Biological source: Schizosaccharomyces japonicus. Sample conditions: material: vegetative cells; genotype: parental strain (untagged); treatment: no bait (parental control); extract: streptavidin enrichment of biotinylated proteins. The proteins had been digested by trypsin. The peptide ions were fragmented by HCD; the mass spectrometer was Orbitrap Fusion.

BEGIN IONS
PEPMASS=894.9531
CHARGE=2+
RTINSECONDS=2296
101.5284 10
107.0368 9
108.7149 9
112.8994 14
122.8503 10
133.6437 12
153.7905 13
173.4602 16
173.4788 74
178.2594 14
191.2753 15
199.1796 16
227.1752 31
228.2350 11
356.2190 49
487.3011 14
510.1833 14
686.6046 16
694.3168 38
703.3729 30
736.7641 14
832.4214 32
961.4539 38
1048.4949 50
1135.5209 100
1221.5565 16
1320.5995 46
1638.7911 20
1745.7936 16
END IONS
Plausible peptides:
* ILELGQSSEETDAQLR [99%]
Theoretical neutral mass: 1787.8901 Da
Precursor error: +0.9 ppm
Matched intensity: 54%
Source protein: Uncharacterized protein (dhm1, B6JYY9)
Position in protein: 171-186
Species: Schizosaccharomyces japonicus
Residues the ladder does not order: G5-Q6, T11-D12, A13-R16
Assignments: {"199.1796": "a2", "227.1752": "b2", "356.2190": "b3", "487.3011": "y4", "703.3729": "y6", "832.4214": "y7", "961.4539": "y8", "1048.4949": "y9", "1135.5209": "y10", "1320.5995": "y12"}